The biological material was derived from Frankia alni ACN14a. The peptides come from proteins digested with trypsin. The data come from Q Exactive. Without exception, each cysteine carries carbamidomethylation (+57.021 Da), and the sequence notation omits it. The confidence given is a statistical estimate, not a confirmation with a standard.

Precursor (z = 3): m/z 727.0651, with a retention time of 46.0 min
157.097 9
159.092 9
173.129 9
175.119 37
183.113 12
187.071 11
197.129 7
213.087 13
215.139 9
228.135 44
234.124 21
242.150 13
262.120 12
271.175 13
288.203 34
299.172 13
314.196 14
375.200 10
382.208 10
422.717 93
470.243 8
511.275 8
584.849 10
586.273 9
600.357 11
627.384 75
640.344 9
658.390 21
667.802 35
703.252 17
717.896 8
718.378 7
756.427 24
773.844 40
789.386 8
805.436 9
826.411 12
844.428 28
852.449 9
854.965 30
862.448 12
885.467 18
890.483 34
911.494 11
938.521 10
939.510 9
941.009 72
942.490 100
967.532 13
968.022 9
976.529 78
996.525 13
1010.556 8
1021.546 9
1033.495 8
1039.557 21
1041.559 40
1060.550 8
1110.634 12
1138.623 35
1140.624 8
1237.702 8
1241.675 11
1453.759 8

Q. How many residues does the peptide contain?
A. Its length is 21 residues.

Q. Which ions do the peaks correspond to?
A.
  175.12 y1+
  288.20 y2+
  627.38 y5+
  314.20 y5++
  756.43 y6+
  885.47 y7+
  942.49 y8+
  1041.56 y9+
  1140.62 y10+
  1241.68 y11+
  1453.76 y13+
  805.44 y14++
  854.97 y15++
  890.48 y16++
  941.01 y17++
  976.53 y18++
  228.14 b3+
  299.17 b4+
  1039.56 b11+
  1138.62 b12+
  1237.70 b13+
  271.18 y2-NH3+
  718.38 y13-H2O++
  967.53 y18-H2O++
  968.02 y18-NH3++
  382.21 b5-H2O+
  1021.55 b11-H2O+
  511.28 b11-H2O++
  1110.63 a12+
  157.10 internal-GV
  187.07 internal-GE
  213.09 internal-PD

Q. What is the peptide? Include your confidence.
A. AGVATAVRPDTVVGEEPLEIR 99%

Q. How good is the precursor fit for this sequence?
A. The calculated m/z equals 727.0621; accordingly, the error equals +4.1 ppm.

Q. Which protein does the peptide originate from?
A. Sulfur carrier protein FdhD (fdhD, Q0RN01), residues 6 to 26.

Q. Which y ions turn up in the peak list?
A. y1, y2, y5, y6, y7, y8, y9, y10, y11, y13, y14, y15, y16, y17 and y18.

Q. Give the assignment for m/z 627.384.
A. It is y5+ at m/z 627.384: the last 5 residues (PLEIR), charge 1+.